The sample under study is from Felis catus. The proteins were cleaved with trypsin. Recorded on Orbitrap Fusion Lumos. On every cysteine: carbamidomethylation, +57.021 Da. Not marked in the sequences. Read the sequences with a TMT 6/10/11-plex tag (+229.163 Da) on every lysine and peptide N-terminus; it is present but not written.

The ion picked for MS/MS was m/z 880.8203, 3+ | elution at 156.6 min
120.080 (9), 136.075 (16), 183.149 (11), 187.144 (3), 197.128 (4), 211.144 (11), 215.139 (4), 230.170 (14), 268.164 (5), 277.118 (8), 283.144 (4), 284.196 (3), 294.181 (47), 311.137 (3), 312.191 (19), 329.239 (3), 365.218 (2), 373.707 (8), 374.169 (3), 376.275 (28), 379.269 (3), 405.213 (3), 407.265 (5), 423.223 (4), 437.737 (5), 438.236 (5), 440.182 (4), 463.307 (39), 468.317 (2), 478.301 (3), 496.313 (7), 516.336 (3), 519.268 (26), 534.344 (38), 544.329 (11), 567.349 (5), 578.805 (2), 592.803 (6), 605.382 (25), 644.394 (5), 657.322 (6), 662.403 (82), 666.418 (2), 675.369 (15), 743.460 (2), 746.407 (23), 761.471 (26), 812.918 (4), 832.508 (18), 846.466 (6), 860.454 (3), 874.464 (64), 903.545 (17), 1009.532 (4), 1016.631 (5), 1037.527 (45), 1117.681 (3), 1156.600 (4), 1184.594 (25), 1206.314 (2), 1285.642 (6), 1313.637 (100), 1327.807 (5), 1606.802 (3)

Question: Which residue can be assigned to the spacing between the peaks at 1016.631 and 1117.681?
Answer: It works out to 101.050, which fits threonine (T) (residue mass 101.048).

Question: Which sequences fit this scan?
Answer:
- VSQMAQYFEPLTLAAVGAASK, 0.99

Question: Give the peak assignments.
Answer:
mz,ion
120.080,F immonium
136.075,Y immonium
183.149,internal PL-CO
187.144,internal LT-CO
197.128,internal LT-H2O
211.144,internal PL
215.139,internal LT
230.170,intact tag
277.118,internal FE
283.144,internal YF-CO
294.181,internal PLT-H2O
311.137,internal YF
312.191,internal PLT
329.239,b1
374.169,internal FEP
376.275,y1
440.182,internal YFE
463.307,y2
496.313,internal PLTLA
516.336,a3
534.344,y3
544.329,b3
567.349,internal PLTLAA
605.382,y4
644.394,y5-H2O
662.403,y5
675.369,b4
743.460,y6-H2O
746.407,b5
761.471,y6
832.508,y7
846.466,a6
874.464,b6
903.545,y8
1009.532,a7
1016.631,y9
1037.527,b7
1117.681,y10
1156.600,y20(2+)
1184.594,b8
1285.642,a9
1313.637,b9
1327.807,y12
1606.802,b12-H2O

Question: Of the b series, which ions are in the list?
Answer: b1, b3, b4, b5, b6, b7, b8 and b9.

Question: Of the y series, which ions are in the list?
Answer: y1, y2, y3, y4, y5, y6, y7, y8, y9, y10, y12 and y20.

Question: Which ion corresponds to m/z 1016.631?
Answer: m/z 1016.631, ion y9, the last 9 residues (LAAVGAASK), charge 1+.